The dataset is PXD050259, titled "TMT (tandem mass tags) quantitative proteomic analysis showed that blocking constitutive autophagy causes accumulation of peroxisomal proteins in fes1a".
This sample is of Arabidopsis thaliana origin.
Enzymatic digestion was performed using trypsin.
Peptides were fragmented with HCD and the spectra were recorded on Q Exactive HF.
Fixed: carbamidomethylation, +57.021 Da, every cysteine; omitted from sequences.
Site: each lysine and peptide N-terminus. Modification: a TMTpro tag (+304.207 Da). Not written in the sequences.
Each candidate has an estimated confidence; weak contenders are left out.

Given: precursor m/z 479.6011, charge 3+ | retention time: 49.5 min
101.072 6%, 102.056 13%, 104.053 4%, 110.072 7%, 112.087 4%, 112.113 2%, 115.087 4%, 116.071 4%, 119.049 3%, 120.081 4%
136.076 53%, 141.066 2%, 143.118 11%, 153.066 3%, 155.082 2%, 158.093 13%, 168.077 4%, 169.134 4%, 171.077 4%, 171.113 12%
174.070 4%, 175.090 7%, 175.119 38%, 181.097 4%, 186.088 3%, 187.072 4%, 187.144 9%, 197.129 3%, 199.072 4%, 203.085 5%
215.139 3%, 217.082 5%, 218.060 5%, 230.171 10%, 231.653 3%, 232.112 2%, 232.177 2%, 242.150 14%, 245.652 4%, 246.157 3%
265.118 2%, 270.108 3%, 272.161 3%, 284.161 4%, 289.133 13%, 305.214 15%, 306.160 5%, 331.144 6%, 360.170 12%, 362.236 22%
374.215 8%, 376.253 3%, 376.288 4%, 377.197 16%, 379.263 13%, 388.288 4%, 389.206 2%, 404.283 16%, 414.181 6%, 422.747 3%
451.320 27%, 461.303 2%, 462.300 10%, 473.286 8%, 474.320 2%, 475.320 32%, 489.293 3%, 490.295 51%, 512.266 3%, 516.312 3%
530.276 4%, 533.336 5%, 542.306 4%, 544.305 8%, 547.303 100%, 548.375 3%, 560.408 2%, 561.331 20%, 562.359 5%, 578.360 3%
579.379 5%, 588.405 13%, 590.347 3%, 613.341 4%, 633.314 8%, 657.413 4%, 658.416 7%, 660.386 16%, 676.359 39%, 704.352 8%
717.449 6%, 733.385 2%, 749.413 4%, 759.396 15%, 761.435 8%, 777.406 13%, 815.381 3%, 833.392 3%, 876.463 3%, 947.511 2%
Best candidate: GQADTIGIAMR
How sure: 99%
Mods: only the fixed ones | Molecular formula: C54[13C]7H106N16[15N]2O19S | Monoisotopic mass: 1435.7778 Da | Matched intensity: 58% | Cleavages seen: 10 of 10 | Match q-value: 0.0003 | Organism: Arabidopsis thaliana
Ion assignments:
| m/z | ion |
|---|---|
| 101.072 | immonium Q |
| 104.053 | immonium M |
| 112.087 | immonium R-NH3 |
| 143.118 | int. IG-CO |
| 158.093 | y1-NH3 |
| 171.113 | int. IG |
| 175.090 | int. AM-CO |
| 175.119 | y1 |
| 187.072 | int. AD |
| 187.144 | int. TI-CO |
| 197.129 | int. TI-H2O |
| 199.072 | int. DT-H2O |
| 203.085 | int. AM |
| 215.139 | int. TI |
| 217.082 | int. DT |
| 242.150 | int. GIA |
| 272.161 | int. TIG |
| 289.133 | y2-NH3 |
| 305.214 | tag ion |
| 306.160 | y2 |
| 360.170 | y3-NH3 |
| 362.236 | b1 |
| 377.197 | y3 |
| 462.300 | a2 |
| 490.295 | b2 |
| 530.276 | y5-NH3 |
| 533.336 | a3 |
| 544.305 | b3-NH3 |
| 547.303 | y5 |
| 561.331 | b3 |
| 660.386 | y6 |
| 676.359 | b4 |
| 749.413 | a5 |
| 759.396 | b5-H2O |
| 761.435 | y7 |
| 777.406 | b5 |
| 876.463 | y8 |
| 947.511 | b7 |